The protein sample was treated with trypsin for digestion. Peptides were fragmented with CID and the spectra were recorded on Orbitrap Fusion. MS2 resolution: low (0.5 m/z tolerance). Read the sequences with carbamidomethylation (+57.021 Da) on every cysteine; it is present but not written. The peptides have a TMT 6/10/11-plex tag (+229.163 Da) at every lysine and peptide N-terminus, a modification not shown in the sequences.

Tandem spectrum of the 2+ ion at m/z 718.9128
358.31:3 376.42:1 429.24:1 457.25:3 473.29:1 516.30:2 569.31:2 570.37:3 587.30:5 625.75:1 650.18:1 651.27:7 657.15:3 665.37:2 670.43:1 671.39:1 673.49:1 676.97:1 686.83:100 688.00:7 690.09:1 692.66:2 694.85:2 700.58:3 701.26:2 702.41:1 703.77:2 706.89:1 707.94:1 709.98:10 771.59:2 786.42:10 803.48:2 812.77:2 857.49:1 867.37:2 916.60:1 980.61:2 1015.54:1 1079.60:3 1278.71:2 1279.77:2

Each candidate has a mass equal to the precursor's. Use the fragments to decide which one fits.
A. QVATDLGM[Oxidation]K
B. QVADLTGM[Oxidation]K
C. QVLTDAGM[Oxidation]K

Pick C, QVLTDAGM[Oxidation]K. Totals of matched b and y ions: 6 for A, 6 for B and 11 for C.

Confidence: very high, 99%
Peak identities: b2 at 457.25, b3 at 570.37, y4 at 651.27, b4 at 671.39, prec-18(2+) at 709.98, b5 at 786.42, b6 at 857.49, y7 at 980.61, y8 at 1079.60